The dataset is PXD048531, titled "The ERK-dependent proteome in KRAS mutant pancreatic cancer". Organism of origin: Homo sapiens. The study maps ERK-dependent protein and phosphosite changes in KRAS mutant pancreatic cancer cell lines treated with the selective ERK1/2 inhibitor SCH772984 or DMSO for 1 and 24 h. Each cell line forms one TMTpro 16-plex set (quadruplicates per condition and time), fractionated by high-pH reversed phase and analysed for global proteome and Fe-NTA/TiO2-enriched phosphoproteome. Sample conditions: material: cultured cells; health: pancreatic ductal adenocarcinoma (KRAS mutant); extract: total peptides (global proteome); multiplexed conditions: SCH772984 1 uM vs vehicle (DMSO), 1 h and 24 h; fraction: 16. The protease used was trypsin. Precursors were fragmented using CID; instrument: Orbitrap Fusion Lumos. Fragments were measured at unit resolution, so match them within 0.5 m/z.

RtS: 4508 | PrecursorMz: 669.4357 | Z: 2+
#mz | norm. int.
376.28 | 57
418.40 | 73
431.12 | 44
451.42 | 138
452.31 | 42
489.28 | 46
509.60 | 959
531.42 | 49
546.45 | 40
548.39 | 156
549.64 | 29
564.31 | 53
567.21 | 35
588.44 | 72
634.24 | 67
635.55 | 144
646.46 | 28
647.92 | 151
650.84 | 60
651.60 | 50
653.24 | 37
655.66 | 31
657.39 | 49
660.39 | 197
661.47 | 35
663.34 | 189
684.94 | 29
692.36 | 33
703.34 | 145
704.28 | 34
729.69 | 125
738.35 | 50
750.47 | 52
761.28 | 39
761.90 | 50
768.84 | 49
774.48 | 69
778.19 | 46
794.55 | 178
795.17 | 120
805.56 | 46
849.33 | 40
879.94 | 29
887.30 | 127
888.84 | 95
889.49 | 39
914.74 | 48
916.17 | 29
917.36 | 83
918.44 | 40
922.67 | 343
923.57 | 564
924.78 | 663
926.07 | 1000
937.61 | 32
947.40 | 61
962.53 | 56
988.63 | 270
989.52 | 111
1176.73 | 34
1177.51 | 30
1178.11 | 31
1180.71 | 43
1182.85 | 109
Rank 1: (+304.21)-ALVDALK(+304.21)
Estimated confidence: 80%
Other candidates: (+304.21)-AIVDAIK(+304.21), probability 5%
Peak identities (top candidate): 451.42: y1, 564.31: y2, 635.55: y3, 750.47: y4, 962.53: y6, 376.28: b1, 489.28: b2, 588.44: b3, 703.34: b4, 774.48: b5, 546.45: y2-H2O, 660.39: precursor-H2O²⁺, 452.31: y1 M+1, 704.28: b4 M+1